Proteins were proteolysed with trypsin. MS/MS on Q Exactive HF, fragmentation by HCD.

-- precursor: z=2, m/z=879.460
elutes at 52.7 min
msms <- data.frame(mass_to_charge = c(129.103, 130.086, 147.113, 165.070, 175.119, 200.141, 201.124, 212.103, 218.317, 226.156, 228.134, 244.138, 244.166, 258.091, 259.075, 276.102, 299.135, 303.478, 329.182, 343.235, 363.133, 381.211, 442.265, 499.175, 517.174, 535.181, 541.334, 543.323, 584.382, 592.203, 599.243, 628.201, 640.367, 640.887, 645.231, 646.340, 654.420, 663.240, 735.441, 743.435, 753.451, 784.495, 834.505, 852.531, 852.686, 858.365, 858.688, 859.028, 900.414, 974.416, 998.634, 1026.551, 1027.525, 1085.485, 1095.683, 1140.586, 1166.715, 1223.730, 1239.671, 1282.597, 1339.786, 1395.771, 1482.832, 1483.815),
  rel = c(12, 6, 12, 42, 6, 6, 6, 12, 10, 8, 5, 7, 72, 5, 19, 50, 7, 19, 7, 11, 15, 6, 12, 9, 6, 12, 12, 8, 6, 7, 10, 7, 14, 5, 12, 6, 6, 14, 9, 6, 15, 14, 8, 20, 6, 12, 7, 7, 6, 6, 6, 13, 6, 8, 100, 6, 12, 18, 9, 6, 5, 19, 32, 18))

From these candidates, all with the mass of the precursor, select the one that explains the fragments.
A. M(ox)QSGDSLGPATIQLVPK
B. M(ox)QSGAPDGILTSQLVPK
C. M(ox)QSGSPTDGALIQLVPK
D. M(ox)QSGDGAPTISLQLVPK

It is D, M(ox)QSGDGAPTISLQLVPK. How many b and y ions does each candidate match? 10 for A, 9 for B, 8 for C and 17 for D.

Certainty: very strong, 99%
Matched peaks: 129.103 (y1-H2O), 130.086 (y1-NH3), 147.113 (y1), 201.124 (internal IS), 212.103 (b2-CH4SO), 226.156 (y2-H2O), 244.166 (y2), 258.091 (b2-H2O), 259.075 (b2-NH3), 276.102 (b2), 299.135 (b3-CH4SO), 329.182 (internal SLQ), 343.235 (y3), 363.133 (b3), 442.265 (internal ISLQ), 517.174 (b5-H2O), 535.181 (b5), 584.382 (y5), 592.203 (b6), 599.243 (b7-CH4SO), 640.367 (internal PTISLQ), 645.231 (b7-H2O), 663.240 (b7), 784.495 (y7), 974.416 (b10), 998.634 (y9), 1095.683 (y10), 1166.715 (y11), 1223.730 (y12), 1395.771 (y14), 1482.832 (y15)